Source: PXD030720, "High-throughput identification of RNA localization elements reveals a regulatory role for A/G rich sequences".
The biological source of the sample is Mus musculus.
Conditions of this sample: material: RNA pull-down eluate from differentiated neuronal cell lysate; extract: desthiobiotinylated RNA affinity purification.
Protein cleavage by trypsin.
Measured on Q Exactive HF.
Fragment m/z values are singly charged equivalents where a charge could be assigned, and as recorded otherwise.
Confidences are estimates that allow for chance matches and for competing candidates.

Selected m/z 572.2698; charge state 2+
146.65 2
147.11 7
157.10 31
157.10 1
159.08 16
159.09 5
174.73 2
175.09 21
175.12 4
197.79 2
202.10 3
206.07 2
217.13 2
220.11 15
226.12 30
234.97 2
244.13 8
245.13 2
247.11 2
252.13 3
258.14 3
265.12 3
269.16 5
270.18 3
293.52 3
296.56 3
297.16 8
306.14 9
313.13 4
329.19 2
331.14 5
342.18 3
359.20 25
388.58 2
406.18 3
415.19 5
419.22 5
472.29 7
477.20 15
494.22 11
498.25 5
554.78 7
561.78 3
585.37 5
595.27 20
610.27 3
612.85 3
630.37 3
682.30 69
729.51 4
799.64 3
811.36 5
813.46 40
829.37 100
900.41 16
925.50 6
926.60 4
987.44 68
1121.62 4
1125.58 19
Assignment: GVSAFSTW[Dioxidation]EK, high
Mods: dioxidation on W8
Molecular formula: C51H74N12O18
Mass error: +0.6 ppm
Neutral mass: 1142.525 Da
Assigned peaks: y1+ 147.11; y3+ 494.22; y4+ 595.27; y5+ 682.30; y6+ 829.37; y6++ 415.19; y7+ 900.41; y8+ 987.44; b2+ 157.10; b3+ 244.13; y2-H2O+ 258.14; y3-NH3+ 477.20; y6-H2O+ 811.36; y6-H2O++ 406.18; b3-H2O+ 226.12; b4-H2O+ 297.16; internal SA 159.08; internal SAF 306.14; imm W 159.09